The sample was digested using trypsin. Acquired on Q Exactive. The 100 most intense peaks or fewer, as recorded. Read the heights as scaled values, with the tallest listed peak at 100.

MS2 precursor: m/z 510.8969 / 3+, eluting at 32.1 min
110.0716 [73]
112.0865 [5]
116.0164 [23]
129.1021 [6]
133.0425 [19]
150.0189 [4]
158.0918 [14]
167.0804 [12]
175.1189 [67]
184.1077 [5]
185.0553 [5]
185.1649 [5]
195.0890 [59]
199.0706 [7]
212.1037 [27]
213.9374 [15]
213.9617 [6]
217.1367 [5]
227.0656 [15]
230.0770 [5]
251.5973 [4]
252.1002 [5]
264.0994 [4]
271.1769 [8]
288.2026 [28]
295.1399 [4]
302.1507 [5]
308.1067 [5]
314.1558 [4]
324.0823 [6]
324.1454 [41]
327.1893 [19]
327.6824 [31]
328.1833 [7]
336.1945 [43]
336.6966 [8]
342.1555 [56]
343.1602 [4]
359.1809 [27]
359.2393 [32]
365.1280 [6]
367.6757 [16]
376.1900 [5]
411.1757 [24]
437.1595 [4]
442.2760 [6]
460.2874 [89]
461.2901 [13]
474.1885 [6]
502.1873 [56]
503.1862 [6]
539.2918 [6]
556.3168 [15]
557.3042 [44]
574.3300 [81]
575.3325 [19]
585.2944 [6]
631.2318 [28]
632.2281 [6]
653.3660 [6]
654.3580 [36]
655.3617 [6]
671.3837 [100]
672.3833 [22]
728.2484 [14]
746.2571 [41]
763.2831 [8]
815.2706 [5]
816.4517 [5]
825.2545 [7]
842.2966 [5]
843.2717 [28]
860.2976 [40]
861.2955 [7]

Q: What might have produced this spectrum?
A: HGFC[+57.0215]EDNPNTALR
Estimated probability: 0.99

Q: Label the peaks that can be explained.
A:
* 671.3837 = y6
* 460.2874 = y4
* 574.3300 = y5
* 110.0716 = Imm-H
* 175.1189 = y1
* 195.0890 = b2
* 342.1555 = b3
* 502.1873 = b4
* 557.3042 = y5-NH3
* 336.1945 = y6^2+
* 746.2571 = b6
* 324.1454 = b3-H2O
* 860.2976 = b7
* 654.3580 = y6-NH3
* 359.2393 = y3
* 327.6824 = y6-NH3^2+
* 843.2717 = b7-NH3
* 631.2318 = b5
* 288.2026 = y2
* 212.1037 = internal NP
* 672.3833 = y6 M+1
* 327.1893 = y6-H2O^2+
* 575.3325 = y5 M+1
* 133.0425 = Imm-C(cam)
* 556.3168 = y5-H2O
* 158.0918 = y1-NH3
* 728.2484 = b6-H2O
* 461.2901 = y4 M+1
* 271.1769 = y2-NH3
* 336.6966 = y6^2+ M+1
* 861.2955 = b7 M+1
* 328.1833 = y6-NH3^2+ M+1
* 653.3660 = y6-H2O
* 474.1885 = a4
* 365.1280 = internal GFC[+57.0215]
* 655.3617 = y6-NH3 M+1
* 442.2760 = y4-H2O
* 503.1862 = b4 M+1
* 112.0865 = Imm-R-NH3
* 308.1067 = internal FC[+57.0215]
* 230.0770 = internal DN
* 842.2966 = b7-H2O
* 184.1077 = internal NP-CO
* 251.5973 = b4^2+
* 343.1602 = b3 M+1